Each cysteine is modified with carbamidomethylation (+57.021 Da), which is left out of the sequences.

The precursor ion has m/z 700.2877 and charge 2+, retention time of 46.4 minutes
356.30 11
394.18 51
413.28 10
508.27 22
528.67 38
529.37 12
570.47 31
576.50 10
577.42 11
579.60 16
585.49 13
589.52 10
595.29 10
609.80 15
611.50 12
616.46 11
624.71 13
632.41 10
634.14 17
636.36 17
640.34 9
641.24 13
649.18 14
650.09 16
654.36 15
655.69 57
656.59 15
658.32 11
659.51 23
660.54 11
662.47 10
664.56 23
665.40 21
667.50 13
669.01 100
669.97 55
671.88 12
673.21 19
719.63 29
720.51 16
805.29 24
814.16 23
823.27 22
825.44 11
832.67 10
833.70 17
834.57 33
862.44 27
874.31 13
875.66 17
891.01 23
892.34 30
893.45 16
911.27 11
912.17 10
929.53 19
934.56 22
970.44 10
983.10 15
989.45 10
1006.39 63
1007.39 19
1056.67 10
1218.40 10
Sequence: LSESCDLSNPDY
Confidence in the match: 99%
Modifications: only the fixed ones | Molecular formula: C57H86N14O25S | Monoisotopic mass: 1398.5609 Da | Intensity explained: 22% | Bonds covered: 5 of 11 | Protein's organism: Trypanosoma cruzi | Stretches of unproven order: L1-C5, D6-L7, P10-D11
Marked peaks: 1006.39 (b9); 394.18 (y3); 892.34 (b8); 805.29 (b7); 508.27 (y4); 823.27 (y7); 1007.39 (b9 iso1); 893.45 (b8 iso1); 874.31 (b8-H2O); 1218.40 (b11); 595.29 (y5)

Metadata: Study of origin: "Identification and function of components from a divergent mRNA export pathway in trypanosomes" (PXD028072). The sample material stems from Trypanosoma cruzi Dm28c. Recorded for this sample: strain: Dm28c; genotype: wild type. The digest was prepared with trypsin. The mass spectrometer was LTQ Orbitrap XL ETD. Fragments were measured at unit resolution, so match them within 0.5 m/z.